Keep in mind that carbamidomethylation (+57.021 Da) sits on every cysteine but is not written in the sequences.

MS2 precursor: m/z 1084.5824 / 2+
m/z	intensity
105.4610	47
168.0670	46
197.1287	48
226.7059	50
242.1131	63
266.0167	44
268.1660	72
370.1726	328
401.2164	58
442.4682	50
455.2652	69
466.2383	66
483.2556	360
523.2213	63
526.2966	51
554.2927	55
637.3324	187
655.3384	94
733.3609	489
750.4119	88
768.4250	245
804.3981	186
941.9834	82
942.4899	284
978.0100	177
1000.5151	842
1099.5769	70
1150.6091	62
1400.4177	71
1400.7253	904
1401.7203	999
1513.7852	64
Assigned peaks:
523.2213	y(4)
733.3609	y(6) +PI
804.3981	y(7) +A
1000.5151	y(9) +PV
1099.5769	y(10) +V
1400.7253	y(13) +PGF
1513.7852	y(14) +L
941.9834	y(18)++
655.3384	b(7)
768.4250	b(8) +L
197.1287	b(2)-H2O
268.1660	b(3)-H2O
637.3324	b(7)-H2O
750.4119	b(8)-H2O
1150.6091	b(12)-H2O
242.1131	internal PGS
370.1726	internal PGSQ
401.2164	internal PGFV
483.2556	internal PGSQL
1401.7203	y(13) isotope
Likeliest peptide: LTAPGSQLPGFVPVAPICTDK (highly likely)
PTMs: only the fixed ones | Precursor error: +7.2 ppm | Share of listed intensity explained: 84% | Bonds covered: 8 of 20 | From protein: Putative protein-lysine deacylase ABHD14B (ABHD14B, Q96IU4) | Protein's organism: Homo sapiens | Neutral mass: 2167.150 Da | Order not shown by the fragments: L1-A3, P4-Q7, P9-F11, P13-V14, P16-I17, C18-K21

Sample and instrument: The sample derives from Homo sapiens. Conditions of this sample: fraction: 08. Peptides were fragmented with HCD.